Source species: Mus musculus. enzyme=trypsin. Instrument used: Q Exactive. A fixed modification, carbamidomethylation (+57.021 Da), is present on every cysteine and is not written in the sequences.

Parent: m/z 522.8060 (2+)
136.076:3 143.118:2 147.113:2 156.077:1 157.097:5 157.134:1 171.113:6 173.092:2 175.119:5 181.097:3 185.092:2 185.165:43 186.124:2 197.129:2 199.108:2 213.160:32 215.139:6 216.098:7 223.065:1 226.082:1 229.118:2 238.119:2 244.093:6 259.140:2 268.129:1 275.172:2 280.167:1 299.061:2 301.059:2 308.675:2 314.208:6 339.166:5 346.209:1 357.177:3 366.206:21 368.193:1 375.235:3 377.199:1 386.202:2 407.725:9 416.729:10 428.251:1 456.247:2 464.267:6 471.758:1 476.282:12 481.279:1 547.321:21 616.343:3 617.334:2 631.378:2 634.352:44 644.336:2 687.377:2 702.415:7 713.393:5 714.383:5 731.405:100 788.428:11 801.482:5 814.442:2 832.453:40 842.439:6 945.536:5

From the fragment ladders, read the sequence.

The precursor m/z of 522.8060 at charge 2+ translates to a neutral mass of 1043.597 Da.

Reading the y ions from the C-terminus, with water plus a proton (19.018) as the start:
y1 175.119: +156.101 = R
y3 375.235: +200.116 = a mass that would fit L/I + S, or T + V
y4 476.282: +101.047 = T
y5 547.321: +71.039 = A
y6 634.352: +87.031 = S
y7 731.405: +97.053 = P
y8 832.453: +101.048 = T
y9 945.536: +113.083 = L/I
MH+ - last y ion: 99.07 = V

b ions in order from the N-terminus, measured from a proton (1.007):
b2 213.160: +212.153 = a mass that would fit L/I + V
b3 314.208: +101.048 = T

Together the steps give VLTPSAT[200.116 Da]R, with each open stretch written as its mass. L = Leu or Ile.

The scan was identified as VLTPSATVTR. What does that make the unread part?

The gap of 200.116 is VT, calculated 200.116.
The peptide's calculated mass is 1043.598 Da.

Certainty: 99%
Fragment matches:
y1 175.119
y3 375.235
y4 476.282
y5 547.321
y6 634.352
y7 731.405
y7^2 366.206
y8 832.453
y8^2 416.729
y9 945.536
b2 213.160
b3 314.208
y2-17 259.140
y6-18 616.343
y6-18^2 308.675
y7-18 713.393
y7-17 714.383
y8-18 814.442
y8-18^2 407.725
y9-18^2 464.267
a2 185.165
int(PS-28) 157.097
int(TP-28) 171.113
int(AT) 173.092
int(TP-18) 181.097
int(PS) 185.092
int(LT-18) 197.129
int(TP) 199.108
int(LT) 215.139
int(TPSA) 357.177
int(PSATV) 456.247